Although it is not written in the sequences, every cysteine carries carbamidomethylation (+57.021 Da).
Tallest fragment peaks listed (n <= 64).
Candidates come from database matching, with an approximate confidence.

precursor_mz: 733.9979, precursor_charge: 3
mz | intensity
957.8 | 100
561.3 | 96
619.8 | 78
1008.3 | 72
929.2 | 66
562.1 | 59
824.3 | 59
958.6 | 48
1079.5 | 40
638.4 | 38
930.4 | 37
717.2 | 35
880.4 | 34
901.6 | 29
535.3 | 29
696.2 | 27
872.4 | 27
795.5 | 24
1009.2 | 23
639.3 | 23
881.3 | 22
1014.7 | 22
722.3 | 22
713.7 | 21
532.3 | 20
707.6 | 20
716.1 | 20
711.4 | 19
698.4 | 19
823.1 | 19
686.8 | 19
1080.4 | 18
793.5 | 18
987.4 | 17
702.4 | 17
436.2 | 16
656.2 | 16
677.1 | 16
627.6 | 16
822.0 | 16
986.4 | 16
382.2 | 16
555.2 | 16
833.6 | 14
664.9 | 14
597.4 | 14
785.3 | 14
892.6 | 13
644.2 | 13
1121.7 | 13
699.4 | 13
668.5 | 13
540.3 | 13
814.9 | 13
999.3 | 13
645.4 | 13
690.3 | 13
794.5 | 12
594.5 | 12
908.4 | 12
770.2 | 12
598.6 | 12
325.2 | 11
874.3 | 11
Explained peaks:
957.8 y(23)^2
535.3 y(5)
872.4 y(8) or b(12)
698.4 y(6)
793.5 y(18)^2
702.4 b(11)
436.2 y(4)
822.0 y(19)^2
382.2 b(7)-18
833.6 b(23)^2
664.9 y(16)^2 or b(20)^2
Suggested sequence: GGGGGGGGTGSR[+14.0157]GGGGGGGGSSYVSSSR
Estimated probability: 0.25
Other possibilities: something unlisted (0.75)
Neutral mass: 2198.972 Da

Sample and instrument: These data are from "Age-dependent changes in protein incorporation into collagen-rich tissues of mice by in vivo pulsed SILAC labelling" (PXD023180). This sample is of Mus musculus origin. Recorded for this sample: treatment: pulsed SILAC heavy lysine diet. Proteolysis: trypsin. Fragmentation method: CID. The fragment scans are low resolution (about ±0.5 m/z).